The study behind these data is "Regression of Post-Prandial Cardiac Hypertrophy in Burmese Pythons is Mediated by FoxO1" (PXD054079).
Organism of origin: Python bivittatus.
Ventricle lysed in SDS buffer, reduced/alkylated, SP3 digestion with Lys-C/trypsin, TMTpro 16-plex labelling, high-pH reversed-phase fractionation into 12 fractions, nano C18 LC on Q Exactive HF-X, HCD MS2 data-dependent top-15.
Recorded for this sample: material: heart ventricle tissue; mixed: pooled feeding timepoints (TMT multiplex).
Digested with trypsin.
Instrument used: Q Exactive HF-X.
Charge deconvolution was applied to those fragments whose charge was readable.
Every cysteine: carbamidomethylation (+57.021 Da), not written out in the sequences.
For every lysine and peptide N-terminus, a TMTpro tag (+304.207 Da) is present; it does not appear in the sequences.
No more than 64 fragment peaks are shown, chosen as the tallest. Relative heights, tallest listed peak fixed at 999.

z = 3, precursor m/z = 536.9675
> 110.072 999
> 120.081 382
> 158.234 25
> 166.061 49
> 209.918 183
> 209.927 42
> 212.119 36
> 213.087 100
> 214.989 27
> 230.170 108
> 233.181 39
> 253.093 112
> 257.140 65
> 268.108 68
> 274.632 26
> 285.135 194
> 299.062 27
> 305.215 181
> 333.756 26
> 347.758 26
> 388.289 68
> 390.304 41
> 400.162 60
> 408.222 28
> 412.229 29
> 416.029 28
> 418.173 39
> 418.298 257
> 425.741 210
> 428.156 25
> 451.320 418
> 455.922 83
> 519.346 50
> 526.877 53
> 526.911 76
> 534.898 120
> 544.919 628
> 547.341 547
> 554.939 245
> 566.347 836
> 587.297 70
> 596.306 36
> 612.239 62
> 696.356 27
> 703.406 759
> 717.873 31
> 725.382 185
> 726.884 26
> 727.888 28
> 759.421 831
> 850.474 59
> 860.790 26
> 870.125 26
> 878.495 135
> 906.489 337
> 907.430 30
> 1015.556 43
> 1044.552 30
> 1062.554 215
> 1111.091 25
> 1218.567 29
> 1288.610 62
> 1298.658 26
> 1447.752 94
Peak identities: 451.320 y1, 566.347 y2, 703.406 y3, 850.474 y4, 425.741 y4 2+, 1062.554 y6, 596.306 y7 2+, 418.298 b1, 547.341 b2, 759.421 b4, 906.489 b5, 1044.552 y6-H2O, 587.297 y7-H2O 2+, 390.304 a1, 519.346 a2, 878.495 a5, 213.087 int PD, 253.093 int HD, 257.140 int FH-CO, 285.135 int FH, 400.162 int DFH, 612.239 int PDFHD, 110.072 imm. H, 120.081 imm. F, 305.215 whole tag
Suggested sequence: LEPDFHDK
Estimated confidence: 99%
Modifications: only the fixed ones | Formula: C61[13C]14H115N13[15N]4O21 | Monoisotopic mass: 1607.8805 Da | Intensity explained: 72% | Protein match: Cytochrome c oxidase subunit 7B, mitochondrial (LOC103063809, A0A9F2N0H8) | Protein positions: 39-46 | Organism: Python bivittatus | Precursor neutral mass: 1607.881 Da